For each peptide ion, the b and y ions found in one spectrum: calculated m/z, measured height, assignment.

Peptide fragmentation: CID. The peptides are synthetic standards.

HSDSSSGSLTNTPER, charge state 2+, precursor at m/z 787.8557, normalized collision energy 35
225.098 4 b2
304.162 8 y2
340.125 14 b3
401.214 28 y3
427.157 8 b4
502.262 28 y4
514.189 6 b5
531.265 1 y10++
537.228 1 b11++
574.781 3 y11++
587.752 4 b12++
601.221 9 b6
616.305 24 y5
636.279 3 b13++
658.243 9 b7
700.800 4 b14++
717.353 33 y6
719.326 4 y14++
745.275 21 b8
830.437 21 y7
858.359 19 b9
917.469 19 y8
959.406 10 b10
974.490 38 y9
1061.522 46 y10
1073.449 17 b11
1148.554 18 y11
1174.497 31 b12
1235.586 64 y12
1350.613 100 y13
1400.592 5 b14
1437.645 50 y14

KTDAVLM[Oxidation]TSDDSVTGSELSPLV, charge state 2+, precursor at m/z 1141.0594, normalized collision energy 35
328.223 13 y3
415.255 16 y4
416.214 3 b4
515.282 13 b5
528.339 5 y5
628.366 13 b6
640.787 1 b12++
657.382 3 y6
744.414 5 y7
769.356 1 b15++
775.402 17 b7
801.435 8 y8
812.872 5 b16++
876.450 16 b8
877.393 8 b17++
902.483 32 y9
963.482 14 b9
977.452 29 b19++
1001.551 5 y10
1025.978 11 b20++
1078.509 18 b10
1082.520 37 b21++
1088.583 10 y11
1193.535 18 b11
1203.610 4 y12
1280.568 9 b12
1318.637 3 y13
1379.636 46 b13
1405.669 8 y14
1480.684 26 b14
1506.717 14 y15
1537.705 9 b15
1624.737 11 b16
1653.752 11 y16
1753.780 16 b17
1766.836 12 y17
1865.905 2 y18
1866.864 44 b18
1936.942 11 y19
1953.896 100 b19

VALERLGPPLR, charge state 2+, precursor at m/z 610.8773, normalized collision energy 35
175.119 10 y1
270.169 2 y5++
284.197 5 b3
288.203 2 y2
326.711 5 y6++
341.716 2 b6++
370.227 3 b7++
385.256 6 y3
404.761 100 y7++
413.239 4 b4
418.753 5 b8++
467.279 7 b9++
469.283 7 y8++
482.309 55 y4
523.821 5 b10++
525.825 16 y9++
539.330 76 y5
561.343 13 y10++
569.341 48 b5
652.414 65 y6
682.425 16 b6
739.446 48 b7
808.515 4 y7
836.499 8 b8
933.552 2 b9
937.558 2 y8
1046.636 68 b10
1050.642 1 y9

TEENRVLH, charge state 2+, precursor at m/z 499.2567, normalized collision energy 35
156.077 30 y1
231.098 12 b2
269.161 11 y2
319.690 3 y5++
360.140 3 b3
368.229 1 y3
384.212 12 y6++
421.722 38 b7++
448.733 8 y7++
524.330 2 y4
630.284 6 b5
638.373 14 y5
729.353 18 b6
767.416 21 y6
842.437 100 b7

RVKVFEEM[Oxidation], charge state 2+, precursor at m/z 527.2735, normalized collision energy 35
166.053 40 y1
256.177 8 b2
295.096 25 y2
315.708 2 b5++
380.229 10 b6++
384.272 37 b3
424.138 8 y3
444.751 80 b7++
449.223 3 y7++
483.340 70 b4
571.207 33 y4
630.409 58 b5
670.275 10 y5
759.451 95 b6
798.370 7 y6
888.494 100 b7
897.439 3 y7

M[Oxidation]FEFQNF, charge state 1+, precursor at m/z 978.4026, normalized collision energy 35
295.111 13 b2
408.188 12 y3
424.154 50 b3
555.256 30 y4
571.222 43 b4
684.299 12 y5
699.281 83 b5
813.324 100 b6
831.367 6 y6

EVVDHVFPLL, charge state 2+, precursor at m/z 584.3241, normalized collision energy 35
229.118 2 b2
245.186 4 y2
342.239 100 y3
413.708 4 b7++
420.734 2 y7++
443.214 1 b4
462.235 20 b8++
470.269 5 y8++
489.307 14 y4
518.777 41 b9++
519.803 7 y9++
679.341 5 b6
826.409 93 b7
840.461 2 y7
923.462 2 b8
939.530 4 y8
1036.546 11 b9

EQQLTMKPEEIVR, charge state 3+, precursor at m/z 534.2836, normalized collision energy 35
258.108 1 b2
371.708 11 y6++
387.271 2 y3
435.756 36 y7++
499.251 2 b4
501.276 22 y8++
516.314 9 y4
543.268 2 b9++
551.800 100 y9++
608.342 28 y10++
645.357 2 y5
664.332 5 b11++
672.371 21 y11++
742.409 11 y6

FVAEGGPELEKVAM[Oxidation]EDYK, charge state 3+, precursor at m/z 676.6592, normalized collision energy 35
247.144 5 b2
310.176 1 y2
318.181 2 b3
447.224 2 b4
734.355 1 y12++
762.866 3 y13++
791.377 15 y14++
855.898 11 y15++
859.901 4 b16++
891.417 100 y16++
940.951 2 y17++

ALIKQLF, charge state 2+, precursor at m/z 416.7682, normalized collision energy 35
166.086 33 y1
185.128 36 b2
279.170 5 y2
298.213 9 b3
324.708 6 y5++
334.229 5 b6++
381.250 8 y6++
407.229 36 y3
426.307 4 b4
535.324 23 y4
554.366 6 b5
648.408 100 y5
667.450 79 b6